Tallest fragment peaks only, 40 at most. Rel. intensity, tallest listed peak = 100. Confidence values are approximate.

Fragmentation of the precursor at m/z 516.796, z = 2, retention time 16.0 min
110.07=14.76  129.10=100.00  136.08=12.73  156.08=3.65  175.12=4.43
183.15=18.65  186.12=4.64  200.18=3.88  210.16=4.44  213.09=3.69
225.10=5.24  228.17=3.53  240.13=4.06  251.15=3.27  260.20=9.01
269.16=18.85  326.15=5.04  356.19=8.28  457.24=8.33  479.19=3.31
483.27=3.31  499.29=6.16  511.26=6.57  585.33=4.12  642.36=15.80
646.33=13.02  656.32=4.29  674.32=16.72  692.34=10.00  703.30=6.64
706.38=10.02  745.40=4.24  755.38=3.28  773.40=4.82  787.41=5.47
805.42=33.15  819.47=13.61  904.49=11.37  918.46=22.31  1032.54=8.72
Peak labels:
imm H 110.07
imm Y 136.08
a_2 200.18
b_2-H2O 210.16
b_2 228.17
y_2-H2O 251.15
y_2 269.16
TSH internal 326.15
y_3 356.19
y_4 457.24
y_5 585.33
y_6 642.36
y_7-H2O 787.41
y_7 805.42
y_8 904.49
Putative peptide: KVYGKTSHL (0.99)
Modifications: none
Share of listed intensity explained: 35%
Cleavages seen: 7 of 8
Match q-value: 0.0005
Neutral mass: 1031.577 Da
Order taken from the database: H8-L9

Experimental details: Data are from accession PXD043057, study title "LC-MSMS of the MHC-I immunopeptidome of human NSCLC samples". The biological source of the sample is Homo sapiens. Recorded for this sample: material: lung tumor tissue; clinical group: non-small cell lung carcinoma; extract: MHC class I immunoprecipitation (W6/32), eluted peptides. The spectra come from peptides that were not subjected to protease digestion. For these measurements the instrument was orbitrap.